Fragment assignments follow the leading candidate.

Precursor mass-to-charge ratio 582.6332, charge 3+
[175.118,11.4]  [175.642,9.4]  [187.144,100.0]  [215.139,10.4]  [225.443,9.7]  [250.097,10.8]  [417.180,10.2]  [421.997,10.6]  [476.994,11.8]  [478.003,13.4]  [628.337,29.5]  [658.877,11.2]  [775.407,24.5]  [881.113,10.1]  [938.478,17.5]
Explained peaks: 175.118 -> y1, 628.337 -> y5, 775.407 -> y6, 938.478 -> y7, 215.139 -> b2, 187.144 -> a2
Top candidate: TIIVDEHYFPEINR [90%]
Modifications: none
Calculated mass: 1744.8784 Da
Precursor mass error: -0.4 ppm
Explained intensity: 67%
Source protein: Gliding motility-associated C-terminal domain-containing protein (SAMN05444388_101192, A0A1M5G014)
Measured neutral mass: 1744.878 Da
Residues the ladder does not order: T1-I2, I3-H7, P10-N13

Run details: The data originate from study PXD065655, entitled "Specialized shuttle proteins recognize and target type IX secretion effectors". organism=Flavobacterium johnsoniae. Conditions of this sample: strain: CJ1827 (streptomycin-resistant derivative of ATCC 17061); material: cell lysate; medium: Casitone Yeast Extract (CYE); extract: anti-GFP co-immunoprecipitation after DSSO cross-linking. Protease used: trypsin. MS/MS acquired on Q Exactive Plus. Fragments with a clear isotope pattern were recalculated as singly charged ions.